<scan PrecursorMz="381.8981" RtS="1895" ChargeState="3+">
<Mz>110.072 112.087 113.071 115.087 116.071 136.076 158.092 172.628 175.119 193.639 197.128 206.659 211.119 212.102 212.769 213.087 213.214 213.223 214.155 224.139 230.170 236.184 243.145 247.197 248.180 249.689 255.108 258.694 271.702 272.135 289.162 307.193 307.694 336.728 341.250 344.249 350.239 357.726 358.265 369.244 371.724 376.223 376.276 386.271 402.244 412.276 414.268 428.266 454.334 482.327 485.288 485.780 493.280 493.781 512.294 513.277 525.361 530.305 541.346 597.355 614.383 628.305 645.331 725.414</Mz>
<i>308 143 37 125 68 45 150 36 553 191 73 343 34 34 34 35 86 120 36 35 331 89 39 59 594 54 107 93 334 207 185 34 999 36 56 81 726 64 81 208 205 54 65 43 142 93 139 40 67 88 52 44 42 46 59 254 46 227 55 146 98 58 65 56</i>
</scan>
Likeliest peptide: [TMT6plex]-RIDQLNR 90%
PTMs: a TMT 6/10/11-plex tag on the N-terminus
Formula: C45[13C]4H87N16[15N]O14
Calculated mass: 1142.6723 Da
Mass error: +0.2 ppm
Bonds covered: 6 of 6
Explained peaks:
imm R-NH3: 112.087
y1-NH3: 158.092
y1: 175.119
b1++: 193.639
intact tag: 230.170
y2-NH3: 272.135
y2: 289.162
b3++: 307.694
b4++: 371.724
precursor-NH3+++: 376.223
b1: 386.271
y3: 402.244
b5++: 428.266
b2-NH3: 482.327
b6++: 485.288
y4-H2O: 512.294
y4-NH3: 513.277
y4: 530.305
b3-NH3: 597.355
b3: 614.383
y5-NH3: 628.305
y5: 645.331
b4-NH3: 725.414

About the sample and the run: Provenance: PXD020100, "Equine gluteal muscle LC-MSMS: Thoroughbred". The sample was sourced from Equus caballus. Sample details: strain: Thoroughbred; material: gluteus medius muscle; mixed groups: 5 RER-susceptible and 5 control horses in one TMT11 multiplex. The sample was digested using trypsin. For these measurements the instrument was Q Exactive HF.